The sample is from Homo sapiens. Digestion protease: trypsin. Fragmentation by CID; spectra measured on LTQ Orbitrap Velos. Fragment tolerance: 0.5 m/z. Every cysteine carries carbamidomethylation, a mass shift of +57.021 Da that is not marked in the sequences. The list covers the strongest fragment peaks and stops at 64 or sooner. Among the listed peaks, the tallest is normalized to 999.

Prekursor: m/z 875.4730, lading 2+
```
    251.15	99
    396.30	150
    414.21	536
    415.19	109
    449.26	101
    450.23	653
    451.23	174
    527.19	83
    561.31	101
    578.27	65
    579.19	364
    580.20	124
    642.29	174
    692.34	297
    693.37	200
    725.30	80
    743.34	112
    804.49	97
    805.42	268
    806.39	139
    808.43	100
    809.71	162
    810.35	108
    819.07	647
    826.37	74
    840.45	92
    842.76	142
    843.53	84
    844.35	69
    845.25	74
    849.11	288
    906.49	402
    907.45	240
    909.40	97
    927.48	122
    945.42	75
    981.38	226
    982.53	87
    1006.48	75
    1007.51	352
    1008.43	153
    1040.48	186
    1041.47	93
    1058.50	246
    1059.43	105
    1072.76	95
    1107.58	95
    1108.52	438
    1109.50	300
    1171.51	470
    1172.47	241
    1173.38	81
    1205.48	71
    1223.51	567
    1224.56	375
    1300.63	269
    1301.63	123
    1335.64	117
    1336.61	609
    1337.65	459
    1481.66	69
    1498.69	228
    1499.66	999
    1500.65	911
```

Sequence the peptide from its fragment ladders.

Precursor: m/z 875.4730; charge: 2+; neutral mass: 1748.931 Da.

y ladder (C-terminus first), start = water + proton (19.018):
y? 450.23: +431.21 = a stretch that the mass alone does not identify
y? 579.19: +128.96 = E
y? 692.34: +113.15 = L/I
y? 805.42: +113.08 = L/I
y? 906.49: +101.07 = T
y? 1007.51: +101.02 = T
y? 1108.52: +101.01 = T
y? 1223.51: +114.99 = D
y? 1336.61: +113.10 = L/I
y? 1499.66: +163.05 = Y
MH+ minus the last y ion: 250.28 = possibly H + L/I, or S + Y

The b ions, taken from the N-terminus, build up from a proton (1.007):
b2 251.15: +250.14 = possibly H + L/I, or S + Y
b3 414.21: +163.06 = Y
b4 527.19: +112.98 = L/I
b5 642.29: +115.10 = D
b6 743.34: +101.05 = T
b7 844.35: +101.01 = T
b8 945.42: +101.07 = T
b9 1058.50: +113.08 = L/I
b10 1171.51: +113.01 = L/I
b11 1300.63: +129.12 = E
What remains between the final b ion and the whole peptide (MH+, less water)? 431.30 = a stretch that the mass alone does not identify

So far the sequence reads {250.14}YLDTTTLLE{431.21}, with masses in place of the unread parts. Read L as L or I.

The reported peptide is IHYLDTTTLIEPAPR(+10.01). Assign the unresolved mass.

250.14 = IH (calculated 250.143)
431.21 = PAPR(+10.01) (calculated 431.252)
Whole peptide: calculated 1748.934 Da, measured 1748.931.

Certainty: 0.99
Labelled peaks:
450.23	y4
579.19	y5
692.34	y6
805.42	y7
906.49	y8
1007.51	y9
1108.52	y10
1223.51	y11
1336.61	y12
1499.66	y13
819.07	y14++
251.15	b2
414.21	b3
527.19	b4
642.29	b5
743.34	b6
844.35	b7
945.42	b8
1058.50	b9
1171.51	b10
1300.63	b11
561.31	y5-H2O
1205.48	y11-H2O
1481.66	y13-H2O
725.30	b6-H2O
826.37	b7-H2O
927.48	b8-H2O
1040.48	b9-H2O
415.19	b3 M+1
451.23	y4 M+1
580.20	y5 M+1
806.39	y7 M+1
907.45	y8 M+1
1008.43	y9 M+1
1041.47	b9-H2O M+1
1059.43	b9 M+1
1109.50	y10 M+1
1172.47	b10 M+1
1224.56	y11 M+1
1301.63	b11 M+1
1337.65	y12 M+1
1500.65	y13 M+1